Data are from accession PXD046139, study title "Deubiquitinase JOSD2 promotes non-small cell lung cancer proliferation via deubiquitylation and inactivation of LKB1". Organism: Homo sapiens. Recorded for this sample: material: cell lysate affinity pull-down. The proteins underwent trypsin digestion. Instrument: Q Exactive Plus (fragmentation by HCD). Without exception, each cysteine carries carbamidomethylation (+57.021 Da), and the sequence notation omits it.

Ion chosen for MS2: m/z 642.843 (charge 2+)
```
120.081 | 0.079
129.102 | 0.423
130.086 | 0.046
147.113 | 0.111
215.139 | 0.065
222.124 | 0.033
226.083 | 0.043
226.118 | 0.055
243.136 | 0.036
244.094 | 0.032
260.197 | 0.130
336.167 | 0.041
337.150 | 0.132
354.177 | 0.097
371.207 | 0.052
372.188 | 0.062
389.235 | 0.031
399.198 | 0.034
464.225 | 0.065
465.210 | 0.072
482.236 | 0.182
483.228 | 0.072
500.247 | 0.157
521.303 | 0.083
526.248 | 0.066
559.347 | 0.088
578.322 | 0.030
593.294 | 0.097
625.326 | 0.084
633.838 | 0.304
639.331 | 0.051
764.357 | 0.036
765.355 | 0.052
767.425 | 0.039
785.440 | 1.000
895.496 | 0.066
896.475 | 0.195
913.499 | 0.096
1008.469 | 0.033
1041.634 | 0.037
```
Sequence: ENKQPEGLELK [high, 99%]
Molecular formula: C55H93N15O20
Intensity explained: 82%
Cleavages seen: 8 of 10
Species: Homo sapiens
Measured neutral mass: 1283.671 Da
Residues whose order the peaks leave open: P5-E6, G7-L8
Fragment matches: 785.44 (y7), 129.10 (y1-H2O), 633.84 (precursor-H2O^2), 896.48 (y8-NH3), 482.24 (b4-H2O), 500.25 (b4), 260.20 (y2), 147.11 (y1), 354.18 (b3-H2O), 913.50 (y8), 559.35 (y5), 521.30 (y9^2), 526.25 (PEGLE internal), 895.50 (y8-H2O), 215.14 (LE-CO internal), 372.19 (b3), 226.12 (QP internal), 765.36 (b7-H2O), 371.21 (NKQ internal), 639.33 (PEGLEL internal), 130.09 (y1-NH3), 226.08 (b2-H2O), 767.43 (y7-H2O), 243.14 (LE internal), 1008.47 (b9-NH3), 244.09 (b2), 389.24 (y3), 578.32 (y10^2)